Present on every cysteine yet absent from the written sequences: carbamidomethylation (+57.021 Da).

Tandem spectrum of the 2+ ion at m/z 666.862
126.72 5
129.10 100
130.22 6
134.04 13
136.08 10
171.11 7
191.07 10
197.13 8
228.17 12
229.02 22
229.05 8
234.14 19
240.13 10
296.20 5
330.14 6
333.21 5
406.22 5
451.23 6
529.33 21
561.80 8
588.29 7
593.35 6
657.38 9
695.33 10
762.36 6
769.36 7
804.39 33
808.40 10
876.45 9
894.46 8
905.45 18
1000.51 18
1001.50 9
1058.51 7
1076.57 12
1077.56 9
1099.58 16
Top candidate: KQSLTMDPVVKS [near certain]
Mods: none | Molecular formula: C57H101N15O19S | Calculated mass: 1331.7119 Da | Bond coverage: 6 of 11 | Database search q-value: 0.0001 | Organism: Homo sapiens | Measured neutral mass: 1331.709 Da
Identified fragments: y2 234.14, y3 333.21, y5 529.33, y8 876.45, y10 1076.57, b7 804.39, b8(2+) 451.23, b9 1000.51, b10 1099.58, b2-17 240.13, internal PVV 296.20

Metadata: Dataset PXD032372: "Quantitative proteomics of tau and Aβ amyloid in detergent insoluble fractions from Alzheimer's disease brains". Organism of origin: Homo sapiens. The sample: material: frontal cortex; clinical group: Alzheimer's disease. enzyme=Lys-N. Spectra were acquired by HCD fragmentation; the instrument was Orbitrap Eclipse.